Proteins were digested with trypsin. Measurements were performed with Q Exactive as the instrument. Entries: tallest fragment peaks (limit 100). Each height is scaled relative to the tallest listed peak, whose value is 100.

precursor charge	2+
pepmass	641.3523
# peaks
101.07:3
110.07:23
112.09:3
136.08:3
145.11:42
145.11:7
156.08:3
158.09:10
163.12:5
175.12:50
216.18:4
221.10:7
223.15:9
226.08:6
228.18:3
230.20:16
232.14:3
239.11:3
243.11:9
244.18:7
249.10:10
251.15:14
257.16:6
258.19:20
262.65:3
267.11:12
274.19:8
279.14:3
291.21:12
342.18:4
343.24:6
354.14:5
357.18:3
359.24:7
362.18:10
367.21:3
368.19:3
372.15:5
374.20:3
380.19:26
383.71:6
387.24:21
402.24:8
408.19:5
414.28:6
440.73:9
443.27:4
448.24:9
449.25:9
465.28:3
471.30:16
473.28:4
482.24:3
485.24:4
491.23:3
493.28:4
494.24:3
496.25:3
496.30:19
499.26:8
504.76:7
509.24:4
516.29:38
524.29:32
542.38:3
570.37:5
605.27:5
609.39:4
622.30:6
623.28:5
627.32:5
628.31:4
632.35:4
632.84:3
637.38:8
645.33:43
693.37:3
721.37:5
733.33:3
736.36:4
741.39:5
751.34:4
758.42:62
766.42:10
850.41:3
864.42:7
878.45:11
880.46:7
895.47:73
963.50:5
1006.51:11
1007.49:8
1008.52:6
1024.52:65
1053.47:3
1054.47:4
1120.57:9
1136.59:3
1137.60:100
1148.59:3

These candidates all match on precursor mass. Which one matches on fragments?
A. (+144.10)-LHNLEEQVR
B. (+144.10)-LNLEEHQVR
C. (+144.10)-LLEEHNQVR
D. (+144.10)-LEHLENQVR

Selected: D, (+144.10)-LEHLENQVR. The counts of b and y ions that match are 9 for A, 9 for B, 12 for C and 19 for D.

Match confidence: confident, 99%
Peaks accounted for: 895.47 [y7], 1024.52 [y8], 758.42 [y6], 175.12 [y1], 645.33 [y5], 145.11 [whole tag], 516.29 [y4], 524.29 [b3], 380.19 [EHL internal], 110.07 [imm(H)], 387.24 [b2], 258.19 [b1], 496.30 [a3], 230.20 [a1], 251.15 [HL internal], 267.11 [EH internal], 878.45 [y7-NH3], 1006.51 [y8-H2O], 766.42 [b5], 362.18 [EHL-H2O internal], 158.09 [y1-NH3], 249.10 [EH-H2O internal], 243.11 [NQ internal], 440.73 [b6²⁺], 223.15 [HL-CO internal], 448.24 [y7²⁺], 499.26 [y4-NH3], 637.38 [b4], 274.19 [y2], 402.24 [y3], 1007.49 [y8-NH3], 359.24 [a2], 504.76 [b7²⁺], 880.46 [b6], 1008.52 [b7], 383.71 [b5²⁺], 257.16 [y2-NH3], 627.32 [y5-H2O], 372.15 [ENQ internal], 741.39 [y6-NH3], 354.14 [ENQ-H2O internal], 609.39 [a4], 485.24 [LENQ internal], 628.31 [y5-NH3], 632.35 [parent-H2O²⁺], 509.24 [EHLE internal], 342.18 [NQV internal], 494.24 [HLEN internal], 239.11 [EH-CO internal], 632.84 [parent-NH3²⁺], 101.07 [imm(Q)], 112.09 [imm(R-NH3)], 496.25 [b7-NH3²⁺], 357.18 [LEN internal]